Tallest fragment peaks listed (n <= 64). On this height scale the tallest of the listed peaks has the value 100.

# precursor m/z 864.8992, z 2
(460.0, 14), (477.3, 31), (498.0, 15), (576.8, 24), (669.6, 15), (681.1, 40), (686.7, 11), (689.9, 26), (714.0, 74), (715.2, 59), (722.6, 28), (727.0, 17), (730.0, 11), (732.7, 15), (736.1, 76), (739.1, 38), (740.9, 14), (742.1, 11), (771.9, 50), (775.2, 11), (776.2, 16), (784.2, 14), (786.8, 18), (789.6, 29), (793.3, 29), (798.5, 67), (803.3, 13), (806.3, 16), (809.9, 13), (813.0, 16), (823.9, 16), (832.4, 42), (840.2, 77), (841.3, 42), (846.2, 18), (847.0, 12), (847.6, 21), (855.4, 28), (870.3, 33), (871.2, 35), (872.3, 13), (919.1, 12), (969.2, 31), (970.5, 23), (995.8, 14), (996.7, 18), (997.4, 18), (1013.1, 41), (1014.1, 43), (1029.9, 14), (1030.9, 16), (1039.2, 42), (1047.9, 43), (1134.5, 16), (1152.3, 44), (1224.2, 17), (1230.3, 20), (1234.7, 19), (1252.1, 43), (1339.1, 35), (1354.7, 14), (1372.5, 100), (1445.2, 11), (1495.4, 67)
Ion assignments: y4 477.3; y6 681.1; y9 1039.2; y10 1152.3; y10^2 576.8; y12 1372.5; y12^2 686.7; y13^2 736.1; y14^2 771.9; b9 919.1; b14 1495.4; y4-17 460.0
Sequence: DAAVGYLNDEGFSRTN
Probability correct: 99%
Other candidates: none
Mods: none
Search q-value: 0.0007
Source protein: Uncharacterized protein (C8U37_12429, A0A2T5IBB8)
Position in protein: 139-154
Taxon: Trichococcus patagoniensis

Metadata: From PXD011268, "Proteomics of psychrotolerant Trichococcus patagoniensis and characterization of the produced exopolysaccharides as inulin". The sample analysed here came from Trichococcus patagoniensis. Sample details: strain: DSM 18806T; material: cells; treatment: growth at 0 °C; extract: French press lysate, in-gel tryptic digest; fraction: gel slice d. Digestion was done with trypsin. The mass spectrometer used was LTQ Orbitrap, with CID as the fragmentation method. Low-resolution MS/MS; allow 0.5 m/z on fragment masses.